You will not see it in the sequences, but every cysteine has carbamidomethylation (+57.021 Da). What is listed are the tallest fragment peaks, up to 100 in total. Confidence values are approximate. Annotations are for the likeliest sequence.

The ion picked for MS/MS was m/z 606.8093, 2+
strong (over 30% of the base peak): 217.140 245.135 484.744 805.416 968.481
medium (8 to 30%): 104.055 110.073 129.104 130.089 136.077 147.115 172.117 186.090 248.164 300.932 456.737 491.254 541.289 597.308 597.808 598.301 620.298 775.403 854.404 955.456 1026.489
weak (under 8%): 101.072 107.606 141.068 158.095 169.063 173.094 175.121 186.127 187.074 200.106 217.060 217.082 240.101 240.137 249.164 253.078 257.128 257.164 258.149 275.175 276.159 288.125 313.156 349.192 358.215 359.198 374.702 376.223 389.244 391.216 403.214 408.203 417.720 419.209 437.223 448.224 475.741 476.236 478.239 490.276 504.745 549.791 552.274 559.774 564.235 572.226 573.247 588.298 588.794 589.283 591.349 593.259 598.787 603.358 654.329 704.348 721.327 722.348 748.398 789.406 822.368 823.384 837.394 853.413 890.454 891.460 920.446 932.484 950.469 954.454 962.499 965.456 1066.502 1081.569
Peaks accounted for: immonium Q (101.072); immonium M (104.055); y1-18 (129.104); y1-17 (130.089); immonium Y (136.077); y1 (147.115); internal GK (186.127); a2 (217.140); internal KE-18 (240.137); b2 (245.135); y2 (248.164); internal KE (258.149); internal YGK (349.192); y3-18 (358.215); y3-17 (359.198); y6(2+) (374.702); y3 (376.223); y7(2+) (403.214); b3 (408.203); y8-18(2+) (475.741); y8-17(2+) (476.236); internal YGKE (478.239); y8(2+) (484.744); y4 (491.254); y9(2+) (541.289); precursor-18(2+) (597.808); precursor-17(2+) (598.301); y5 (620.298); b6-18 (704.348); y6 (748.398); y7 (805.416); b7 (837.394); y8-18 (950.469); b8 (965.456); y8 (968.481); b9 (1066.502); y9 (1081.569)
Possible identities:
* MLYGKEDQTK [0.99]
PTMs: none; Elemental formula: C52H85N13O18S; Precursor error: +15.2 ppm; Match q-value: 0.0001; Residues the ladder does not order: none
Another precursor seems to contribute: ANATDM(+15.99)TTIEK [z=2] - b2 (186.090); b3 (257.128); y2 (276.159); y3 (389.244); y7 (853.413); y8 (954.454)

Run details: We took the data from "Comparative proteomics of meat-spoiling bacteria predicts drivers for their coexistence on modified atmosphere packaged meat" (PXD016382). Experimental condition: material: bacterial cells; medium: meat simulation medium; time: exponential growth phase. The enzyme used for digestion was trypsin. Tandem mass spectra were obtained on Q Exactive HF-X by means of HCD fragmentation.